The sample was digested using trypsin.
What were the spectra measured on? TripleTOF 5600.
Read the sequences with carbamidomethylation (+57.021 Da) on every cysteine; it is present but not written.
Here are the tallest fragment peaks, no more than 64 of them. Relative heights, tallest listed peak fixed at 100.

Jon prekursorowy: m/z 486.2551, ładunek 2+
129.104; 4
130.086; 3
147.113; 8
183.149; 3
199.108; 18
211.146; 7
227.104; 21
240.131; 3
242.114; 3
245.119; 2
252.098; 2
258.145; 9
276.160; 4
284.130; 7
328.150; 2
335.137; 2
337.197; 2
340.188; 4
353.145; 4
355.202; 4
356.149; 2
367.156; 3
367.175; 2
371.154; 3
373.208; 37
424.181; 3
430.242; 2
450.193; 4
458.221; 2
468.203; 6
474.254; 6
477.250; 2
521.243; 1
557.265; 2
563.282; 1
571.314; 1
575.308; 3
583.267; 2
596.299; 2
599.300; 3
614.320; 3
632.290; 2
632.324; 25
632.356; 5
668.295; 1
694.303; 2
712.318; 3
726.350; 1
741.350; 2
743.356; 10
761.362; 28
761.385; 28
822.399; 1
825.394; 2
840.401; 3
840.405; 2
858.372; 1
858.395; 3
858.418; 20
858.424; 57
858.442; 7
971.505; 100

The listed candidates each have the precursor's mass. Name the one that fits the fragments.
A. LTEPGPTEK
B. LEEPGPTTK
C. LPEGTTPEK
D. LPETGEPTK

Answer: C, LPEGTTPEK. b and y ions matched: 5 for A, 3 for B, 12 for C and 8 for D.

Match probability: 99%
Peak assignments: 130.086: y1-NH3, 147.113: y1, 183.149: a2, 211.146: b2, 258.145: y2-H2O, 276.160: y2, 328.150: int TPE, 340.188: b3, 355.202: y3-H2O, 373.208: y3, 474.254: y4, 477.250: precursor-H2O++, 575.308: y5, 599.300: b6, 614.320: y6-H2O, 632.324: y6, 743.356: y7-H2O, 761.362: y7, 825.394: b8, 840.405: y8-H2O, 858.418: y8, 971.505: precursor